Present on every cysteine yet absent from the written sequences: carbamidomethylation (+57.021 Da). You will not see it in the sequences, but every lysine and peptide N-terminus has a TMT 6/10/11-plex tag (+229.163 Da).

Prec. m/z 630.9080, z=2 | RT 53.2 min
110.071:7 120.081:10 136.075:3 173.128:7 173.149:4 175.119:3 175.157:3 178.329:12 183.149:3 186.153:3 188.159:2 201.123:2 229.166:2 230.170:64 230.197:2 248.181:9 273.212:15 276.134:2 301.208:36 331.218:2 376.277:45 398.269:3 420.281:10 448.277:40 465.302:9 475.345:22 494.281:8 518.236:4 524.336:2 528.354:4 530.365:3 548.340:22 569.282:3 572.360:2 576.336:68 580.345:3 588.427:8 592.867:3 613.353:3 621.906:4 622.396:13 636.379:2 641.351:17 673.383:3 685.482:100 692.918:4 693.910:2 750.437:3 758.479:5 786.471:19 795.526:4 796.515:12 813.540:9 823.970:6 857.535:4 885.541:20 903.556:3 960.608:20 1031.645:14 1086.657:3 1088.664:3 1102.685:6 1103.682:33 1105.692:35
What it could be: {"AFQPLVK": "near certain"}
Mods: only the fixed ones; Share of listed intensity explained: 69%; Protein match: Deoxyribonuclease-2-alpha (DNASE2, O00115); Taxon: Homo sapiens
Peak identities:
120.081	Imm-F
230.170	whole tag
273.212	a1
276.134	int(FQ)
301.208	b1
376.277	y1
420.281	a2
448.277	b2
475.345	y2
548.340	a3
576.336	b3
588.427	y3
621.906	p-H2O²⁺
622.396	p-NH3²⁺
673.383	b4
685.482	y4
758.479	a5
786.471	b5
796.515	y5-NH3
813.540	y5
885.541	b6
960.608	y6

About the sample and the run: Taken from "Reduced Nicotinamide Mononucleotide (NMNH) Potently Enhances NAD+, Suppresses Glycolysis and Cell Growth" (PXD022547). The material is from Homo sapiens. Sample conditions: material: cultured cells. Digestion protease: trypsin. Fragmentation: HCD; instrument: Orbitrap Fusion Lumos.